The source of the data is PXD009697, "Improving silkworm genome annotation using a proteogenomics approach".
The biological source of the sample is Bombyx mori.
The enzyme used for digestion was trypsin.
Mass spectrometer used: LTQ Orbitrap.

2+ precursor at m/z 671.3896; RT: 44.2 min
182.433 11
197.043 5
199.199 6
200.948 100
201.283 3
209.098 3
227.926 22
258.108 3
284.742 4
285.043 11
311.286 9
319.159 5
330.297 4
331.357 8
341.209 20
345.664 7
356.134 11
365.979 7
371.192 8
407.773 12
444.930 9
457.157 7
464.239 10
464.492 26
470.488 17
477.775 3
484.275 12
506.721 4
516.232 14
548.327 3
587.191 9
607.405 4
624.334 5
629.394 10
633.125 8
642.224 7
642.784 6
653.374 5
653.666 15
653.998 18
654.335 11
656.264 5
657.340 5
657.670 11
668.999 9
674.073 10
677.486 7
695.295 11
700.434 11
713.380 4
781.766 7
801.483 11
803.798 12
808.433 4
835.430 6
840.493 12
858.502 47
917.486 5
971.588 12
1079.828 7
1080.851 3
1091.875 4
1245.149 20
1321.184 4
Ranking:
1) IDAALGTAIDLIR (high, 90%)
Formula: C59H104N16O19; Matched intensity: 19%; Bond coverage: 5 of 12; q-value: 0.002; Cleavage: one end was not made by the enzyme
Explained peaks: 858.502 is y8, 484.275 is b5, 971.588 is y9, 840.493 is y8-H2O, 801.483 is y7, 700.434 is y6, 629.394 is y5, 371.192 is b4, 624.334 is b7-H2O, 713.380 is b8, 548.327 is y11-H2O^2+